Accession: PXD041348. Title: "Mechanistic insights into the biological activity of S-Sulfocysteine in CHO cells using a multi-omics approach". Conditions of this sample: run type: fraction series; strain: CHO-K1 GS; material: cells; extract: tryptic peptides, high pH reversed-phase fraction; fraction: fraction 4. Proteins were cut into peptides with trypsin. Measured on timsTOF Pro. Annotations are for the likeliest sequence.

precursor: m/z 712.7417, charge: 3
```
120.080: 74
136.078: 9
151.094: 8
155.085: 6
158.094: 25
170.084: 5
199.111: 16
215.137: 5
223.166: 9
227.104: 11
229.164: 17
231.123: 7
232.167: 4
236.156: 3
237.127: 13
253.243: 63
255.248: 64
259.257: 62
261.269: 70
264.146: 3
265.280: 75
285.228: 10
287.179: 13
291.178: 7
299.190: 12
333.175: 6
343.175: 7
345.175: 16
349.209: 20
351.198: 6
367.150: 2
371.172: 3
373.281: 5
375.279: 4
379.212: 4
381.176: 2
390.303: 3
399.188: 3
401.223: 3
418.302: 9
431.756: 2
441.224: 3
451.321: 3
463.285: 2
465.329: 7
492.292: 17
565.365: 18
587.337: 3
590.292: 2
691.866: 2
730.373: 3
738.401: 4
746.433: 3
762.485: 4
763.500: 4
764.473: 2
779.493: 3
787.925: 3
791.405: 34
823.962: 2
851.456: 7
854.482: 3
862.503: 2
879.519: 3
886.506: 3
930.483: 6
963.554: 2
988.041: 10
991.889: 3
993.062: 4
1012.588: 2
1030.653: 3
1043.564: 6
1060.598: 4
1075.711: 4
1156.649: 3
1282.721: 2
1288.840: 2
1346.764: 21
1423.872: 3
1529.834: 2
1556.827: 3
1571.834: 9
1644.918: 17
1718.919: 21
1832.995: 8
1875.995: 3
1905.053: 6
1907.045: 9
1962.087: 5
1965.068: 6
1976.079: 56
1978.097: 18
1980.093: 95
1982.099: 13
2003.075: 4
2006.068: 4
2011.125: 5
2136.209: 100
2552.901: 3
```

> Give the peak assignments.
y3 +FGR 379.212
y4 +I 492.292
y7 +PSD 791.405
y9 +IR 1060.598
y10^2+ +I 587.337
y14 1571.834
y15 +F 1718.919
b1 +[TMTpro]-L 418.302
b2 +F 565.365
b5 +PEA 862.503
b6 +T 963.554
b12 1644.918
b13^2+ +I 879.519
b14 +F 1905.053
b15 +G 1962.087
y1-17 158.094
y5-17 590.292
y8-17 930.483
y9-17 1043.564
y10-17 1156.649
y15-17^2+ 851.456
a1 390.303
p 2136.209
internal PEAT 399.188
Imm-F 120.080

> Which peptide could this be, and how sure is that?
1) [TMTpro]-LFPEATIIRPSDIFGR: confident, 99%

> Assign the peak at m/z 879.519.
The peak at m/z 879.519 is b13^2+: the first 13 residues (LFPEATIIRPSDI), charge 2+.